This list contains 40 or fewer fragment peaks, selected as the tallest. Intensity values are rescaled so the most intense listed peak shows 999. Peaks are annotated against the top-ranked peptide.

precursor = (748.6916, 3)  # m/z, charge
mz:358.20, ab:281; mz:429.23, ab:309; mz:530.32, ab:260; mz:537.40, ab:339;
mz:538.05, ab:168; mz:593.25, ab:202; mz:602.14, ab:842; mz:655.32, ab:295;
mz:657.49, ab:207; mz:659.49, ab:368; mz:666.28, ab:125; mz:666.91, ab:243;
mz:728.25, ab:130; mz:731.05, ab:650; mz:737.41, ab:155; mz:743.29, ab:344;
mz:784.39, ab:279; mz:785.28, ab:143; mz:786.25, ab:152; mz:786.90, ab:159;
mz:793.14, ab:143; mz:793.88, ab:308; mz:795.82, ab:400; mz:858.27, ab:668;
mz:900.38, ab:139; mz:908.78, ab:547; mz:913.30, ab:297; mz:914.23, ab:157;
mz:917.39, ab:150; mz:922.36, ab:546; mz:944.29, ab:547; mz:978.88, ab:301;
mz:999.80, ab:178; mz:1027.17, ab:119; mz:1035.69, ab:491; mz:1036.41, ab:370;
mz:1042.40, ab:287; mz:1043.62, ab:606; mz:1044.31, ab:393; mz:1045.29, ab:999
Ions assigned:
- 358.20: b1
- 429.23: b2
- 530.32: y4
- 537.40: y8²⁺
- 593.25: y9-NH3²⁺ or y9-H2O²⁺
- 602.14: y9²⁺
- 655.32: b4
- 657.49: y10-H2O²⁺
- 659.49: y5
- 666.28: y10²⁺
- 731.05: y11²⁺
- 784.39: b5
- 785.28: b5 isotope
- 793.14: b11²⁺
- 795.82: y12²⁺
- 858.27: b12²⁺
- 900.38: y7-NH3
- 908.78: y14²⁺
- 917.39: y7
- 922.36: b13²⁺
- 944.29: y15²⁺
- 978.88: b14²⁺
- 1035.69: b15²⁺
- 1042.40: b7
Suggested sequence: (+229.16)-QAPEEEEEREEEQLNR
Conf.: 99%
PTMs: a TMT 6/10/11-plex tag on the N-terminus; Explained intensity: 64%; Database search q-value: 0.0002; Source protein: pre-rRNA 2'-O-ribose RNA methyltransferase FTSJ3 (Ftsj3, Q9DBE9); Location: 353-368; Species: Mus musculus; Neutral mass: 2243.053 Da; Stretches of unproven order: P3-E4

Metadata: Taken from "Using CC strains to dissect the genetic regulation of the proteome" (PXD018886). The sample originates from Mus musculus. Conditions of this sample: material: liver; strain: Collaborative Cross inbred strains (mixed); mixed: 10 Collaborative Cross mice of both sexes plus pooled reference channel. The proteins had been digested by trypsin. The spectra come from Orbitrap Fusion Lumos, and fragmentation was by CID. Expect fragment mass errors of up to 0.5 m/z.